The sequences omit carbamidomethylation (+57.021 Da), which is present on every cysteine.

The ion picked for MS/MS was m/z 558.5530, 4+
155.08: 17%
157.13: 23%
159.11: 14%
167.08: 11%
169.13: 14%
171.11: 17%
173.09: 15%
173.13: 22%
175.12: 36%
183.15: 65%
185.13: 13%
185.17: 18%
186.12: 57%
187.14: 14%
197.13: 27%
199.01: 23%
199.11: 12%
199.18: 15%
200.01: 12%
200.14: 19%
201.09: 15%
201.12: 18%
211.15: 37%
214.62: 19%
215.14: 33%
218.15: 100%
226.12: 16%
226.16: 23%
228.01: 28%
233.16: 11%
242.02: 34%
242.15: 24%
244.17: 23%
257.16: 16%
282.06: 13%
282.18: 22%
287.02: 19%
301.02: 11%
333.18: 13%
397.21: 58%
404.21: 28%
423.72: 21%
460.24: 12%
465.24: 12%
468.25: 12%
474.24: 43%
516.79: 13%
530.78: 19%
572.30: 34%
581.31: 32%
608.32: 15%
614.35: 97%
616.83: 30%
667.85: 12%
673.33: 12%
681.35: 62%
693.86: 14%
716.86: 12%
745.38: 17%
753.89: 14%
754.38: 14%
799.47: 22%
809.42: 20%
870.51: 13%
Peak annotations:
m/z 218.15: y2 +AK
m/z 333.18: y3 +D
m/z 404.21: y4 +A
m/z 614.35: y6 +PI
m/z 799.47: y8 +GK
m/z 870.51: y9 +A
m/z 214.62: b3^2+ +RRD
m/z 423.72: b7^2+
m/z 474.24: b8^2+ +T
m/z 530.78: b9^2+ +I
m/z 581.31: b10^2+ +T
m/z 616.83: b11^2+ +A
m/z 681.35: b12^2+ +E
m/z 716.86: b13^2+ +A
m/z 745.38: b14^2+ +G
m/z 809.42: b15^2+ +K
m/z 572.30: b16^3+ +P
m/z 200.14: y2-H2O
m/z 201.12: y2-NH3
m/z 465.24: b8-H2O^2+
m/z 257.16: int(AGK)
m/z 282.18: int(PIA)
m/z 397.21: int(PIAD)
Candidate sequences:
- RRDEFAATITAEAGKPIADAK	99%
Molecular formula: C96H159N29O32
Mass error: +5.5 ppm
Intensity explained: 47%
Cleavages seen: 14 of 20
Protein match: NAD-dependent aldehyde dehydrogenase (NITMOv2_4299, A0A0K2GIB6)
Protein's organism: Nitrospira moscoviensis
Order not fixed by the main ion series: R1-D3, E4-A7, A20-K21

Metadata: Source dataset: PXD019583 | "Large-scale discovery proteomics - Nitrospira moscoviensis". Sample species: Nitrospira moscoviensis. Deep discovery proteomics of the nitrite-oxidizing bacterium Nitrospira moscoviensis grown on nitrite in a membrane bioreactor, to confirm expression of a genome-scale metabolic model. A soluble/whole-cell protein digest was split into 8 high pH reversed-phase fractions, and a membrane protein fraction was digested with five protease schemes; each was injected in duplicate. Proteins were proteolysed with trypsin. Note that the instrument was Q Exactive.